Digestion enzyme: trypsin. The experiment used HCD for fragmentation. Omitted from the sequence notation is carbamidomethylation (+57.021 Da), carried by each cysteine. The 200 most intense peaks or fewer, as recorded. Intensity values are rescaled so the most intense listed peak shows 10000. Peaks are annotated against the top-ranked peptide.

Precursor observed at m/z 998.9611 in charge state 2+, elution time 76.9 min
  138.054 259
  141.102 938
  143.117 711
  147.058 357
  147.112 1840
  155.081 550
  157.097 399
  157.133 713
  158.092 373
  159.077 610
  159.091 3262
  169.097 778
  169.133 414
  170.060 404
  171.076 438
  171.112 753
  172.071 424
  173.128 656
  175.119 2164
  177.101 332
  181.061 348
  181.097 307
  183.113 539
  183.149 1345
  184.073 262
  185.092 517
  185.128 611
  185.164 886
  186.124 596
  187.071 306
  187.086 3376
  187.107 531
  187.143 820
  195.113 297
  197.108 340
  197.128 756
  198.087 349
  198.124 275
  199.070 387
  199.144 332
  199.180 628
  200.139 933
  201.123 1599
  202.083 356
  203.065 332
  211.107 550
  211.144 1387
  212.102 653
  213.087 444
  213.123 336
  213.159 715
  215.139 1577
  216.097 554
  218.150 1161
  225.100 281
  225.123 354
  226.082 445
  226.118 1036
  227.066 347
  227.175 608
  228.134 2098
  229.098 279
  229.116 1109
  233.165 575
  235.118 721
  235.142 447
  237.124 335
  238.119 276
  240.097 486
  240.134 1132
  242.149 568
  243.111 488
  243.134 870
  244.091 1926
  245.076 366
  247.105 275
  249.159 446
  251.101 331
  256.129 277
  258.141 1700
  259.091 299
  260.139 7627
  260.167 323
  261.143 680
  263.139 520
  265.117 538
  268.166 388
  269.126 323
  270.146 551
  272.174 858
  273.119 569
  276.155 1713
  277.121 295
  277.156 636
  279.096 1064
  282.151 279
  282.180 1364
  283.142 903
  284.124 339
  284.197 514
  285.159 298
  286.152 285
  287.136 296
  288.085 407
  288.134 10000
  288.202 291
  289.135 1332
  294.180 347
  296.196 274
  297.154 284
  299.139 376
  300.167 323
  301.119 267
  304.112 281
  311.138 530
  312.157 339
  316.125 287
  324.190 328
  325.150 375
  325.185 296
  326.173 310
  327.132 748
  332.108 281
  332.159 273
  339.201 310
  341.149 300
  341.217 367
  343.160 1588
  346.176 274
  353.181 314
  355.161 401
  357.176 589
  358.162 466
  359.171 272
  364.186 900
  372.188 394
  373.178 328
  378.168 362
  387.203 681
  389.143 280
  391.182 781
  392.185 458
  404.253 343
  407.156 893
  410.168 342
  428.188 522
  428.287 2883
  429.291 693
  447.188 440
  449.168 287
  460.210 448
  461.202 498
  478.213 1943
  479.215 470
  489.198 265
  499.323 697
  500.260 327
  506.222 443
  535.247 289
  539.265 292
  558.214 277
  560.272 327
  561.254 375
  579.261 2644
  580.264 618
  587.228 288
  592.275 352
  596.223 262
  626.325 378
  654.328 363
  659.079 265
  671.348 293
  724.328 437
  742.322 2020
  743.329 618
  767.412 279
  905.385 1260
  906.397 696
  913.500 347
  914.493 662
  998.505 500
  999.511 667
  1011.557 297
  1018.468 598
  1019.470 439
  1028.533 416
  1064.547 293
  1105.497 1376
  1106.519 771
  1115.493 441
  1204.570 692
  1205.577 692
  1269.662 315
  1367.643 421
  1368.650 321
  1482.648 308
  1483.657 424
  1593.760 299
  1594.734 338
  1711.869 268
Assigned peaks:
m/z 147.112: y1+
m/z 159.091: W immonium
m/z 258.141: y2-H2O+
m/z 260.139: a2+
m/z 261.143: a2+ isotope
m/z 276.155: y2+
m/z 277.156: y2+ isotope
m/z 288.134: b2+
m/z 289.135: b2+ isotope
m/z 304.112: int TSD
m/z 332.108: int SDE
m/z 343.160: int VQD
m/z 346.176: int SLY-H2O
m/z 364.186: int SLY
m/z 387.203: b3+
m/z 391.182: y3+
m/z 407.156: int QDY
m/z 478.213: y4+
m/z 479.215: y4+ isotope
m/z 506.222: int VQDY
m/z 561.254: y5-H2O+
m/z 579.261: y5+
m/z 580.264: y5+ isotope
m/z 742.322: y6+
m/z 743.329: y6+ isotope
m/z 905.385: y7+
m/z 1018.468: y8+
m/z 1019.470: y8+ isotope
m/z 1105.497: y9+
m/z 1204.570: y10+
m/z 1205.577: y10+ isotope
m/z 1367.643: y11+
m/z 1368.650: y11+ isotope
m/z 1482.648: y12+
m/z 1483.657: y12+ isotope
Best candidate: TWVQDYVSLYYTSDEK 99%
Modifications: none | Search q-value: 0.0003